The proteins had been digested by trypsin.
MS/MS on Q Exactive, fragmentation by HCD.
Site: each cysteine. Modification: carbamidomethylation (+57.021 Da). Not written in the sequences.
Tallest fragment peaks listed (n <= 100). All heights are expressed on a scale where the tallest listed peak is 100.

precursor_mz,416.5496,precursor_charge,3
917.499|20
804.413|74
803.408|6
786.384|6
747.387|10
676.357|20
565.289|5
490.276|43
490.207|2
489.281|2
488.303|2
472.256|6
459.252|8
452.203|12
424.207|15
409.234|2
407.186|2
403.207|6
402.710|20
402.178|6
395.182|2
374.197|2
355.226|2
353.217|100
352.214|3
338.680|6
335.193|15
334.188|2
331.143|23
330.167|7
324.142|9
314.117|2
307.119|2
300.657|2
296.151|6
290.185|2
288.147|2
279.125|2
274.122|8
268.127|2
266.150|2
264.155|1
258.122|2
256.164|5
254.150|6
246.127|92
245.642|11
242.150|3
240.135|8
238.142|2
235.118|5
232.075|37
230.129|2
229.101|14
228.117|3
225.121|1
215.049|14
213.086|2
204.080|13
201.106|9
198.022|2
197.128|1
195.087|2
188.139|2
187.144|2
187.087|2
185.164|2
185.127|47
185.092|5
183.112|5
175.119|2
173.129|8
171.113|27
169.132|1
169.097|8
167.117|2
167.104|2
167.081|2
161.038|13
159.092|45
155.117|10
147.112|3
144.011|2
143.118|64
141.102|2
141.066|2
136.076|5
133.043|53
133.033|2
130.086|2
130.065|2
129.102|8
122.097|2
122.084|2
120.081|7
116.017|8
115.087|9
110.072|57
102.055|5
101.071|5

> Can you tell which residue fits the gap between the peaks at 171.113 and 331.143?
Gap: 160.030 | Match: cysteine (C) with carbamidomethylation | Residue mass: 160.031

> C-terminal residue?
The residue is arginine (R).

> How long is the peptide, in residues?
Peptide length = 11 residues.

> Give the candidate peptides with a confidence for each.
{"VACIGAWHPAR[Label:13C(6)15N(4)]": "99%"}

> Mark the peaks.
imm. H (110.072), imm. C(cam) (133.043), internal PA-CO (141.102), a2 (143.118), imm. W (159.092), y1-H2O (167.117), internal PA (169.097), b2 (171.113), y1 (185.127), internal AC-CO (204.080), internal AW-CO (230.129), internal AC (232.075), internal HP (235.118), internal IGA (242.150), y4 2+ (245.642), internal CI-CO (246.127), y2 (256.164), internal AW (258.122), internal CI (274.122), y5-NH3 2+ (330.167), b3 (331.143), y5 2+ (338.680), y3 (353.217), y6 2+ (374.197), internal AWH (395.182), internal ACIG (402.178), y7 2+ (402.710), internal GAWH (452.203), y8 2+ (459.252), y4 (490.276), y5 (676.357), y6 (747.387), y7 (804.413), y8 (917.499)